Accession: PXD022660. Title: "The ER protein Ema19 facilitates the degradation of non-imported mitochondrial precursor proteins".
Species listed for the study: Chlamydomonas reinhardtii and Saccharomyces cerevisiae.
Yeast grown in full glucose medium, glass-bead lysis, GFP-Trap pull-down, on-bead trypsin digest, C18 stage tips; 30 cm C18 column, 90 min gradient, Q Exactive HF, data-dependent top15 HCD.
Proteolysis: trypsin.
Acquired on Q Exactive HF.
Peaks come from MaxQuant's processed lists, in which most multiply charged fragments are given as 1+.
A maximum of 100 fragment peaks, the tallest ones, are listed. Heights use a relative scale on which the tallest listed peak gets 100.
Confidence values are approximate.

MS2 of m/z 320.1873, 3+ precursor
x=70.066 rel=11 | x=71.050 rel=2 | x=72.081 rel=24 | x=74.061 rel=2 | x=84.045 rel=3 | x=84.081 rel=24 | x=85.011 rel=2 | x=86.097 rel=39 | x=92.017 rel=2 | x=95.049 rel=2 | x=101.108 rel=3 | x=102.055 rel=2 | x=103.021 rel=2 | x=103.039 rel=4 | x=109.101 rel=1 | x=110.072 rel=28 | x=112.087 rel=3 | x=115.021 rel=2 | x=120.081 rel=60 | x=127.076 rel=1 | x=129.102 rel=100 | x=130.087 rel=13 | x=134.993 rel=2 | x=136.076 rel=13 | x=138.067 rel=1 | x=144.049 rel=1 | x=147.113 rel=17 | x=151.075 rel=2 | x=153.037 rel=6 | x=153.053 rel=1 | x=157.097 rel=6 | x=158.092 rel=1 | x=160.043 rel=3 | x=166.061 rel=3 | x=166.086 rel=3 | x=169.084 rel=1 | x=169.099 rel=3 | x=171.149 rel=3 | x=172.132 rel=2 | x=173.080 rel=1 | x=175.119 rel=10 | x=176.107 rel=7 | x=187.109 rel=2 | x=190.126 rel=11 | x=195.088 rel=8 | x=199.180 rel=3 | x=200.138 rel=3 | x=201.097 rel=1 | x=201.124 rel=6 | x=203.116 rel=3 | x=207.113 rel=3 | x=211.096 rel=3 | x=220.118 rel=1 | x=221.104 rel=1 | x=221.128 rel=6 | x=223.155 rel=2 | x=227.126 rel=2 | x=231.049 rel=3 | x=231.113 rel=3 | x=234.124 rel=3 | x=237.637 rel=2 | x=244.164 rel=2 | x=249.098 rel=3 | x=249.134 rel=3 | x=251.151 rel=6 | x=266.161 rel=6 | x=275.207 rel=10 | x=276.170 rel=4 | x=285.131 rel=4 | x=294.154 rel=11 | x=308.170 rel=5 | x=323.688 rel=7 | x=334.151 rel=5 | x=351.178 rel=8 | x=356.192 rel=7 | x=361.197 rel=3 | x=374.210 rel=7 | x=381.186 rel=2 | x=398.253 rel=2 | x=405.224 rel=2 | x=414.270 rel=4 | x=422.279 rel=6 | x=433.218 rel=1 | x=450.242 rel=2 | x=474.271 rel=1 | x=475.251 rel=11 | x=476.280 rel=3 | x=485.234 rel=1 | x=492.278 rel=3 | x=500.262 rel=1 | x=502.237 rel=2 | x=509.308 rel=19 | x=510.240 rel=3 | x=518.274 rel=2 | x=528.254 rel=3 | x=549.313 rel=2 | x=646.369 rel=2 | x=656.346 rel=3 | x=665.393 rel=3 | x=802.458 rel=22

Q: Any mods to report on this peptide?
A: Yes. What should be reported: carbamylation on the N-terminus.

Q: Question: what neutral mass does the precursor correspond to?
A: In daltons, 957.540, from (m/z − 1.00728) × 3.

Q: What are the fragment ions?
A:
147.11 → y(1) +K
74.06 → y(1)²⁺
275.21 → y(2) +K
422.28 → y(3) +F
509.31 → y(4) +S
665.39 → y(6) +GV
802.46 → y(7) +H
157.10 → b(1) +(+43.01)-L
294.15 → b(2) +H
351.18 → b(3) +G
450.24 → b(4) +V
130.09 → y(1)-NH3
492.28 → y(4)-NH3
129.10 → a(1)
266.16 → a(2)
169.10 → VS-H2O internal
187.11 → VS internal
195.09 → HG internal
276.17 → FK internal
381.19 → HGVS internal
72.08 → imm V
84.08 → imm K-NH3
86.10 → imm L/I
101.11 → imm K
110.07 → imm H
120.08 → imm F

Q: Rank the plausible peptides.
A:
1) (+43.01)-LHGVSFKK	very likely